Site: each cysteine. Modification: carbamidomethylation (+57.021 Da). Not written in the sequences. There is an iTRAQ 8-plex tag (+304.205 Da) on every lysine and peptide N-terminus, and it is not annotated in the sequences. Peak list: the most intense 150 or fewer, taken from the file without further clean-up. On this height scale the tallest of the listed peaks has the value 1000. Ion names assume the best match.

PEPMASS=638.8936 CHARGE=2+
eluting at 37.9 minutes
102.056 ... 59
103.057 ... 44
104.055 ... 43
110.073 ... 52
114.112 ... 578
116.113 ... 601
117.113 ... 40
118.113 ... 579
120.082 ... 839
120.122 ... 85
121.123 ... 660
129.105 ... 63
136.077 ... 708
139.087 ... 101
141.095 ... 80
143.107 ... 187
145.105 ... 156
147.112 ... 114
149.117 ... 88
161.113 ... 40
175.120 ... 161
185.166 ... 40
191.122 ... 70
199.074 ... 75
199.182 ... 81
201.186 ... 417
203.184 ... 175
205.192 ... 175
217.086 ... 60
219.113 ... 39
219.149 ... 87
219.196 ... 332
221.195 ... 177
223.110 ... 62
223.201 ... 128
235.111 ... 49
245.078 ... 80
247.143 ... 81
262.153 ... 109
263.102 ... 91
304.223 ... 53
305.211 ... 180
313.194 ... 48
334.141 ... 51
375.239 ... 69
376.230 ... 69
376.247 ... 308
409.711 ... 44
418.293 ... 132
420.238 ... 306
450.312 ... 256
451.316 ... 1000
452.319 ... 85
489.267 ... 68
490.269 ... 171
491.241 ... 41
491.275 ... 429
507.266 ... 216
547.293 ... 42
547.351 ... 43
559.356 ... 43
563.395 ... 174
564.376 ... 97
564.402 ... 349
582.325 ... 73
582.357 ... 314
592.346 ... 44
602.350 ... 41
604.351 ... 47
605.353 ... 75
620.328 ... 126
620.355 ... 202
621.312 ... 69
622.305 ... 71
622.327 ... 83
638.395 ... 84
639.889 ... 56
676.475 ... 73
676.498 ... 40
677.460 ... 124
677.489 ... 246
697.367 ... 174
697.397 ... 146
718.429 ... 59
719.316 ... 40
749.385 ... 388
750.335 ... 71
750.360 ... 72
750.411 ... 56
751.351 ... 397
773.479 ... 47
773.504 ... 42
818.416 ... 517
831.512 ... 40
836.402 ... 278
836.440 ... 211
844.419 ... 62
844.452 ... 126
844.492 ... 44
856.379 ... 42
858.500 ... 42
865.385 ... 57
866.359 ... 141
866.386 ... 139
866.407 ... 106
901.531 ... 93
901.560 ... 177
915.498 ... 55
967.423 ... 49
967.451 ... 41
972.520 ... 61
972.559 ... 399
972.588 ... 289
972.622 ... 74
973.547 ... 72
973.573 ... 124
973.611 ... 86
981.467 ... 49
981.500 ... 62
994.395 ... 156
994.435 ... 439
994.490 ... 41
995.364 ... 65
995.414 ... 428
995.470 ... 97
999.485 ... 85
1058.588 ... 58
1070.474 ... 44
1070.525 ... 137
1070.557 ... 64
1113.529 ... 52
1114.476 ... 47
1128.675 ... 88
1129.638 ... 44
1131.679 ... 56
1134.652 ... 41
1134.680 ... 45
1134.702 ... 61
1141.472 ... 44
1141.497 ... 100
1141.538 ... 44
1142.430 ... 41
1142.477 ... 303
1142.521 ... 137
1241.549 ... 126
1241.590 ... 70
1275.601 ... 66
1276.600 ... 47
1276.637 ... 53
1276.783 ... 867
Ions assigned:
| m/z | ion |
|---|---|
| 175.120 | y1+ |
| 375.239 | y3+ |
| 559.356 | y5+ |
| 773.479 | y7+ |
| 901.560 | y8+ |
| 376.247 | b1+ |
| 605.353 | b3+ |
| 718.429 | b4+ |
| 831.512 | b5+ |
| 972.559 | b7-NH3+ |
| 1276.783 | parent+ |
| 305.211 | tag ion |
| 114.112 | reporter ion |
| 116.113 | reporter ion |
| 117.113 | reporter ion |
| 118.113 | reporter ion |
| 120.122 | reporter ion |
| 121.123 | reporter ion |
Ranking: {"AQTLLASIR": "good, 90%"}
Monoisotopic mass: 1275.7817 Da
Precursor mass error: -7.1 ppm
Matched intensity: 22%
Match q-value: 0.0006
Taxon: Felis catus
Order not fixed by the main ion series: S7-I8

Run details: The analysed material came from Felis catus. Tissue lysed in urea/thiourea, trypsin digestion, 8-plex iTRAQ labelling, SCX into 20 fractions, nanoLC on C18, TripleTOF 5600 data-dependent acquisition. Recorded for this sample: time: 7 days post-infection. The protein sample was treated with trypsin for digestion. Recorded on TripleTOF 5600.